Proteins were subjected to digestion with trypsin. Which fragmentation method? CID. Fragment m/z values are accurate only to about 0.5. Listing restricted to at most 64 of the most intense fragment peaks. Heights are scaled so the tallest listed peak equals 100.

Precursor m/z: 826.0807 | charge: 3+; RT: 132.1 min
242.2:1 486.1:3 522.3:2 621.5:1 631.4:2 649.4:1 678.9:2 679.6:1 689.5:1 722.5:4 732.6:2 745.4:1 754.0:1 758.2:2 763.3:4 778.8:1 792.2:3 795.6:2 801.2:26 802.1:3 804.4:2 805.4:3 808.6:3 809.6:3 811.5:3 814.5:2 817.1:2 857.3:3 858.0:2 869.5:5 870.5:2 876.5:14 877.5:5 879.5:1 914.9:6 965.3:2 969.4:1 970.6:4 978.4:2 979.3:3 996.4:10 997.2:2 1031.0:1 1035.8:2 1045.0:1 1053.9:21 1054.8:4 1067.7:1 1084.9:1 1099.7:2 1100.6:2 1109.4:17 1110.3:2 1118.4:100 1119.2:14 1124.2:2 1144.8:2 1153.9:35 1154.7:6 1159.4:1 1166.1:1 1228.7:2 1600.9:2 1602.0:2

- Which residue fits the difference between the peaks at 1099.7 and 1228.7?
  The gap equals 129.0 and corresponds to glutamate (E), which has a residue mass of 129.0.

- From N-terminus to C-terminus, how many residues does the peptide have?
  Peptide length = 20 residues.

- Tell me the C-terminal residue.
  K = lysine.

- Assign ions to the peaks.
  722.5 y6+
869.5 y7+ +F
970.6 y8+ +T
1099.7 y9+ +E
1228.7 y10+ +E
1600.9 y13+ +PFK
801.2 y13++
996.4 y16++ +YNI
1053.9 y17++ +D
1118.4 y18++ +E
1153.9 y19++ +A
649.4 b5+
763.3 b6+ +N
876.5 b7+ +I
804.4 b13++
792.2 y13-H2O++
1109.4 b18++ or y18-H2O++
870.5 y7+ iso1
877.5 b7+ iso1
1100.6 y9+ iso1
1602.0 y13+ iso1

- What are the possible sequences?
  [Carbamidomethyl]-IAEDYNIPFKEETFTVDFLK (prob. 85%)

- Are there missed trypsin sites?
  1 altogether: after K10.

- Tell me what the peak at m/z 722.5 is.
  Peak m/z 722.5 -> y6+: the last 6 residues (TVDFLK), charge 1+.

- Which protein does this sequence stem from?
  D-alanine aminotransferase (dat, P63511), residues 213 to 232.

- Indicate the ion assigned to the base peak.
  m/z 1118.4, ion y18++, the last 18 residues (EDYNIPFKEETFTVDFLK), charge 2+.